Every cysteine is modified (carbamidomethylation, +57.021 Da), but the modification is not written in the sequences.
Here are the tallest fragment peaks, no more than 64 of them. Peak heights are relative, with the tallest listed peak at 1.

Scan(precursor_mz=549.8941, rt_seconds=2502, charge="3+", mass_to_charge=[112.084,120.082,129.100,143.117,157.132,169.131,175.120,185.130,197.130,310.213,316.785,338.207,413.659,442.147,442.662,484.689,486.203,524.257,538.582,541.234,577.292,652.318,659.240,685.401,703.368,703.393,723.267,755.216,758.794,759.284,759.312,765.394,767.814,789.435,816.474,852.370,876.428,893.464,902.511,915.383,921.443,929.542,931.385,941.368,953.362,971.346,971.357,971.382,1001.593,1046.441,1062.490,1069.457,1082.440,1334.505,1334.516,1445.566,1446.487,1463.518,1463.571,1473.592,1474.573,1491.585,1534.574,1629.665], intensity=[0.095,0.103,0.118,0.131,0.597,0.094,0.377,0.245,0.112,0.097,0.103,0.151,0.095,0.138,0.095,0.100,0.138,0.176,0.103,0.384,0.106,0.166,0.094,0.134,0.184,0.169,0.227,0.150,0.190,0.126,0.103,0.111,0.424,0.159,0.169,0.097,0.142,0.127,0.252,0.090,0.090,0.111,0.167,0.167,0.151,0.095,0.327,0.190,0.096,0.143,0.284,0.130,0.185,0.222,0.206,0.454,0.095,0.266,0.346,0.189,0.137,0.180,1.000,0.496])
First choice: LAECQDQLQGYER with a potassium ion in place of a proton (+37.956 Da) (unlocalised), probability 0.90
Neutral mass: 1646.660 Da
Marked peaks:
175.120	y1
524.257	y4
652.318	y5
765.394	y6
893.464	y7
1046.441	y8
1334.516	y10
1463.571	y11
1534.574	y12
767.814	y12²⁺
185.130	b2
1473.592	b12
876.428	y7-NH3
659.240	y10-NH3²⁺
1445.566	y11-H2O
723.267	y11-H2O²⁺
758.794	y12-H2O²⁺
759.284	y12-NH3²⁺
157.132	a2

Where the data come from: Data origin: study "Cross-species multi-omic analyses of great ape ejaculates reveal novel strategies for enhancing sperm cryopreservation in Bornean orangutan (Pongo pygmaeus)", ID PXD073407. The study's record names Pan troglodytes and Pongo pygmaeus. Experimental condition: material: sperm cells. Protein cleavage by trypsin. Instrument for these spectra: Orbitrap Fusion.